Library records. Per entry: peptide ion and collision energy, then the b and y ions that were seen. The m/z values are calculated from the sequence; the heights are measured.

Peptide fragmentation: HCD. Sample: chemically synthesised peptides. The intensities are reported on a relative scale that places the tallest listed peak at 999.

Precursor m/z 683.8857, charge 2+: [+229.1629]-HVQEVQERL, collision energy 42
* {132.102, 31} y1
* {288.203, 302} y2
* {362.203, 489} b4 2+
* {367.229, 999} b1
* {411.737, 73} b5 2+
* {417.246, 52} y3
* {466.298, 416} b2
* {475.766, 42} b6 2+
* {545.304, 52} y4
* {594.356, 291} b3
* {618.338, 73} b8 2+
* {644.373, 270} y5
* {723.399, 500} b4
* {773.415, 94} y6
* {822.467, 166} b5
* {901.474, 187} y7
* {950.526, 52} b6
* {1000.542, 364} y8
* {1079.568, 104} b7

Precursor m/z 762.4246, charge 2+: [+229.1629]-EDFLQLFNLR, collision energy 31
* {175.119, 589} y1
* {288.203, 140} y2
* {359.213, 200} b1
* {402.246, 140} y3
* {474.240, 999} b2
* {621.308, 190} b3
* {662.398, 150} y5
* {734.392, 549} b4
* {790.457, 130} y6
* {862.451, 569} b5
* {903.541, 170} y7
* {975.535, 460} b6
* {1050.609, 939} y8
* {1122.603, 320} b7
* {1165.636, 509} y9
* {1236.646, 160} b8
* {1349.730, 180} b9

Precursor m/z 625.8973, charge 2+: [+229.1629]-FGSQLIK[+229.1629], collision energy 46
* {376.276, 999} y1
* {377.239, 450} b1
* {434.260, 350} b2
* {489.360, 410} y2
* {521.292, 549} b3
* {602.444, 190} y3
* {649.351, 959} b4
* {730.502, 40} y4
* {762.435, 330} b5
* {817.534, 30} y5
* {874.556, 70} y6
* {875.519, 80} b6

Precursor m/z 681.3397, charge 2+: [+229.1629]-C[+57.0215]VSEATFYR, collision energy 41
* {175.119, 999} y1
* {338.182, 140} y2
* {390.201, 699} b1
* {485.251, 100} y3
* {489.269, 320} b2
* {576.301, 260} b3
* {586.298, 70} y4
* {657.336, 350} y5
* {705.344, 769} b4
* {776.381, 579} b5
* {786.378, 40} y6
* {873.410, 180} y7
* {877.429, 330} b6
* {972.479, 160} y8
* {1024.497, 50} b7

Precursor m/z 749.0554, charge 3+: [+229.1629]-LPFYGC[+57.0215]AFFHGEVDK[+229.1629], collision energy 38
* {343.254, 719} b1
* {376.276, 789} y1
* {440.307, 40} b2
* {457.251, 559} y6 2+
* {491.303, 320} y2
* {530.785, 70} y7 2+
* {587.375, 330} b3
* {590.371, 310} y3
* {604.319, 30} y8 2+
* {639.838, 20} y9 2+
* {719.414, 210} y4
* {719.853, 10} y10 2+
* {735.366, 40} b10 2+
* {750.439, 160} b4
* {763.876, 50} b11 2+
* {776.435, 999} y5
* {807.460, 150} b5
* {828.398, 60} b12 2+
* {829.895, 50} y12 2+
* {877.932, 10} b13 2+
* {903.430, 20} y13 2+
* {913.494, 320} y6
* {935.445, 20} b14 2+
* {951.956, 150} y14 2+
* {967.491, 140} b6
* {1038.528, 280} b7
* {1060.562, 100} y7
* {1185.596, 200} b8
* {1207.631, 40} y8
* {1278.668, 20} y9
* {1332.665, 90} b9

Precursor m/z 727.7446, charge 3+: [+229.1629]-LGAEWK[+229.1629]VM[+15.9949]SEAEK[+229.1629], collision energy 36
* {343.254, 538} b1
* {376.276, 730} y1
* {400.276, 192} b2
* {471.313, 230} b3
* {505.318, 269} y2
* {572.350, 999} b6 2+
* {576.355, 538} y3
* {600.355, 538} b4
* {621.884, 538} b7 2+
* {698.400, 77} y8 2+
* {705.398, 384} y4
* {738.918, 38} b9 2+
* {786.435, 154} b5
* {791.439, 154} y9 2+
* {792.430, 538} y5
* {803.439, 230} b10 2+
* {838.958, 38} b11 2+
* {855.960, 38} y10 2+
* {903.479, 154} b12 2+
* {919.990, 192} y12 2+
* {939.465, 115} y6
* {1038.534, 77} y7
* {1143.693, 77} b6
* {1242.761, 38} b7

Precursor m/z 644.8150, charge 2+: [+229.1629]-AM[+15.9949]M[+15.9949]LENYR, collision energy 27
* {175.119, 709} y1
* {301.207, 470} b1
* {338.182, 120} y2
* {448.243, 170} b2
* {452.225, 999} y3
* {595.278, 140} b3
* {694.352, 120} y5
* {708.362, 180} b4
* {837.405, 480} b5
* {988.423, 110} y7

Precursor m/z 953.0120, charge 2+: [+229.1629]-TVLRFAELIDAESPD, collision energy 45
* {231.098, 999} y2
* {318.130, 80} y3
* {331.218, 240} b1
* {430.286, 250} b2
* {523.813, 330} b7 2+
* {543.370, 170} b3
* {580.355, 180} b8 2+
* {636.898, 70} b9 2+
* {694.411, 360} b10 2+
* {699.471, 40} b4
* {729.930, 30} b11 2+
* {917.577, 30} b6
* {1046.620, 150} b7
* {1159.704, 70} b8
* {1387.815, 120} b10

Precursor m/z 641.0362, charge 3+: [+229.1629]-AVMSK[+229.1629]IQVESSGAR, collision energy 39
* {175.119, 999} y1
* {246.156, 60} y2
* {301.207, 909} b1
* {303.178, 120} y3
* {390.210, 120} y4
* {400.276, 559} b2
* {477.242, 679} y5
* {488.307, 879} b5 2+
* {531.316, 330} b3
* {544.849, 500} b6 2+
* {606.284, 250} y6
* {608.878, 959} b7 2+
* {618.348, 140} b4
* {652.380, 90} y10 2+
* {658.412, 350} b8 2+
* {695.896, 210} y11 2+
* {705.353, 280} y7
* {722.934, 440} b9 2+
* {761.416, 340} y12 2+
* {766.450, 140} b10 2+
* {809.966, 90} b11 2+
* {810.951, 340} y13 2+
* {833.411, 300} y8
* {838.476, 230} b12 2+
* {873.995, 270} b13 2+
* {946.495, 240} y9

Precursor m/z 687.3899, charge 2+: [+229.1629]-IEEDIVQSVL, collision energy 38
* {132.102, 20} y1
* {231.170, 50} y2
* {343.254, 60} b1
* {472.297, 50} b2
* {601.339, 50} b3
* {716.366, 839} b4
* {829.450, 999} b5
* {928.519, 470} b6
* {1056.578, 60} b7
* {1143.609, 20} b8

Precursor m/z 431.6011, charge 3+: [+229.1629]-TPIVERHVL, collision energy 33
* {132.102, 80} y1
* {231.170, 80} y2
* {262.669, 10} y4 2+
* {331.218, 669} b1
* {368.229, 30} y3
* {376.724, 20} y6 2+
* {428.271, 20} b2
* {463.287, 709} b6 2+
* {481.793, 20} y8 2+
* {524.330, 90} y4
* {531.817, 999} b7 2+
* {541.355, 350} b3
* {581.351, 120} b8 2+
* {640.423, 40} b4
* {653.373, 270} y5
* {752.441, 360} y6
* {769.466, 50} b5
* {865.525, 20} y7
* {925.567, 50} b6

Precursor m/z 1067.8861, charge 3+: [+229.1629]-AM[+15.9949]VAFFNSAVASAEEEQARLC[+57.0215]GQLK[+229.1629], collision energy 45
* {301.207, 999} b1
* {376.276, 593} y1
* {448.243, 333} b2
* {489.360, 250} y2
* {547.311, 208} b3
* {617.418, 62} y3
* {618.348, 323} b4
* {651.879, 42} y9 2+
* {674.440, 302} y4
* {716.401, 52} y10 2+
* {765.417, 270} b5
* {780.922, 42} y11 2+
* {834.471, 177} y5
* {845.443, 31} y12 2+
* {912.485, 73} b6
* {947.555, 166} y6
* {1026.528, 42} b7
* {1045.049, 52} y17 2+
* {1088.565, 42} y18 2+
* {1174.693, 52} y8
* {1184.594, 42} b9
* {1302.751, 73} y9
* {1431.794, 62} y10
* {1560.837, 42} y11
* {1760.916, 31} y13

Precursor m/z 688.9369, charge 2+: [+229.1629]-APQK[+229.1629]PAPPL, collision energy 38
* {229.155, 340} y2
* {301.207, 460} b1
* {326.207, 869} y3
* {398.260, 20} b2
* {442.292, 470} b4 2+
* {490.818, 80} b5 2+
* {494.297, 30} y5
* {526.337, 999} b6 2+
* {538.837, 40} y8 2+
* {574.863, 90} b7 2+
* {851.555, 30} y6
* {883.577, 110} b4
* {980.629, 20} b5
* {1051.666, 160} b6
* {1076.667, 150} y8
* {1148.719, 10} b7